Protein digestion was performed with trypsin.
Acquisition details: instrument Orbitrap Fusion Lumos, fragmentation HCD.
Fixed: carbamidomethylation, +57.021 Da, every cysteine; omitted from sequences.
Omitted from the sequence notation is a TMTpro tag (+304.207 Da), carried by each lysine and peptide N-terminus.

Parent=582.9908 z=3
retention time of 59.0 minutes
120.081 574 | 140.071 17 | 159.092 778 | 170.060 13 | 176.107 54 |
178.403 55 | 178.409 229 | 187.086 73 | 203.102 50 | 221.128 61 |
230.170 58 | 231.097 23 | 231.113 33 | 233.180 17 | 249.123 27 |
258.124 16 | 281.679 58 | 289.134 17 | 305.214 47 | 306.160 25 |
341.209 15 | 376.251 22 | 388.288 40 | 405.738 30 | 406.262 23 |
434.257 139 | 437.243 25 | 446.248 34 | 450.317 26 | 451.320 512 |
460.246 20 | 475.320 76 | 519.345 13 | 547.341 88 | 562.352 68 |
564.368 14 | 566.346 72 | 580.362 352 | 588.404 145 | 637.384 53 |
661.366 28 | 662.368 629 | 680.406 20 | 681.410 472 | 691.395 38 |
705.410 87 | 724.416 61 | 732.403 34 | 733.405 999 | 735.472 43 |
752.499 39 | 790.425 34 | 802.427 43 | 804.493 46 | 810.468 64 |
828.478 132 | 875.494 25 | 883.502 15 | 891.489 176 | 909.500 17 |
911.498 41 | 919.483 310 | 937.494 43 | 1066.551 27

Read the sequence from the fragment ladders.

A neutral mass of 1745.951 Da follows from the precursor at m/z 582.9908 with charge 3+.

We read the y series from the C-terminus, starting from water plus a proton (19.018):
y1 451.320: +432.302 = K(+304.21)
y2 580.362: +129.042 = E
y3 681.410: +101.048 = T
y4 828.478: +147.068 = F
Interval from the last y ion to the full peptide (MH+): 918.48 = an unassigned stretch

Take a proton (1.007) as the start and read the b series from the N-terminus:
b1 434.257: +433.250 = E with the terminal +304.21
b2 547.341: +113.084 = L/I
b3 662.368: +115.027 = D
b4 733.405: +71.037 = A
b5 919.483: +186.078 = W
b6 1066.551: +147.068 = F
What is left from the last b ion to MH+ less water: 662.40 = an unassigned stretch

Result: EIDAWFTEK, 1745.949 Da (calculated). Telling L from I takes more than these masses.

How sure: 99%
Explained peaks:
120.081  Imm-F
159.092  Imm-W
203.102  internal-TE-CO
221.128  internal-FT-CO
231.097  internal-TE
231.113  internal-FT-H2O
249.123  internal-FT
258.124  internal-AW
281.679  y2-H2O^2
305.214  cleaved tag
341.209  y3^2
405.738  y4-H2O^2
406.262  a1
434.257  b1
451.320  y1
519.345  a2
547.341  b2
562.352  y2-H2O
580.362  y2
662.368  b3
681.410  y3
705.410  a4
733.405  b4
810.468  y4-H2O
828.478  y4
891.489  a5
919.483  b5
1066.551  b6